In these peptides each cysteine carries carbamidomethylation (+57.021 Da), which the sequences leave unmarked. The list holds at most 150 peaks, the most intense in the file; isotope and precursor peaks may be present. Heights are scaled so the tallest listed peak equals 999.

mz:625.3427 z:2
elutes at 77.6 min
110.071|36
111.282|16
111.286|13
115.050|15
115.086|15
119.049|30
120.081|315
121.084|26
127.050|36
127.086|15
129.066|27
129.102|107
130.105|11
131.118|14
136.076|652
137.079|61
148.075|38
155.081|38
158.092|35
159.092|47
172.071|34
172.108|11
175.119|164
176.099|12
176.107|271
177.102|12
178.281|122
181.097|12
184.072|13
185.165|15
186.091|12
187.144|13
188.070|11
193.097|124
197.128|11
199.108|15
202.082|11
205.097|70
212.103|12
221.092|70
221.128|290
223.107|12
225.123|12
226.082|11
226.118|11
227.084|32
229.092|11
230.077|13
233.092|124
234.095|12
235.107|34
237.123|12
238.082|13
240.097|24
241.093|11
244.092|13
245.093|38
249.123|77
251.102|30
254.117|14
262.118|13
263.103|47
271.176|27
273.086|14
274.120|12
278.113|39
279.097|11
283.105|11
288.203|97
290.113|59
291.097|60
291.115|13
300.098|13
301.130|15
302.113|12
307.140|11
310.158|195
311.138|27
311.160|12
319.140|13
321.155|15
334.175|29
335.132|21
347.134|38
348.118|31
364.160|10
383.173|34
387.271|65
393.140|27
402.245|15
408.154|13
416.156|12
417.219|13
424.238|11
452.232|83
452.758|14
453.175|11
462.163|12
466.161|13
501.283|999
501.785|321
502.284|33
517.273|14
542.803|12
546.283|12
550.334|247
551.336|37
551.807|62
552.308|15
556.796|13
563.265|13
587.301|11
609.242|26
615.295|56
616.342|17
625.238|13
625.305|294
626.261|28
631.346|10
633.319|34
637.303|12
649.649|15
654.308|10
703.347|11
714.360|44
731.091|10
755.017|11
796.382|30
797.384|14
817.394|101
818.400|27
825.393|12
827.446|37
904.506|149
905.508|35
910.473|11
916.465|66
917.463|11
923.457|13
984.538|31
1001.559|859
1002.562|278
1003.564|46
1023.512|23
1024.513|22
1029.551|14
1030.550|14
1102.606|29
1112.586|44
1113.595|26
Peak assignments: 175.12 y1, 288.20 y2, 387.27 y3, 550.33 y4, 904.51 y5, 452.76 y5^2+, 1001.56 y6, 501.28 y6^2+, 1102.61 y7, 551.81 y7^2+, 249.12 b2, 158.09 y1-NH3, 271.18 y2-NH3, 984.54 y6-NH3, 542.80 y7-H2O^2+, 221.13 a2, 616.34 p-H2O^2+, 181.10 internal TP-H2O, 199.11 internal TP, 424.24 internal PK[+226.0776]-CO, 452.23 internal PK[+226.0776], 615.30 internal PK[+226.0776]Y, 714.36 internal PK[+226.0776]YV, 827.45 internal PK[+226.0776]YVL, 120.08 immonium F, 136.08 immonium Y, 121.08 immonium F isotope, 137.08 immonium Y isotope, 501.79 y6^2+ isotope, 502.28 y6^2+ 2nd isotope, 551.34 y4 isotope, 552.31 y7^2+ isotope, 905.51 y5 isotope, 1002.56 y6 isotope, 1003.56 y6 2nd isotope
Peptide: FTPK[+226.0776]YVLR
Certainty: good
Modifications: biotinylation on K4
Chemical formula: C60H92N14O13S
Calculated mass: 1248.6689 Da
Observed mass: 1248.671 Da
Order not fixed by the main ion series: none

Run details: Organism of origin: Mus musculus. The proteins were cleaved with trypsin. Data were collected with HCD fragmentation on LTQ Orbitrap.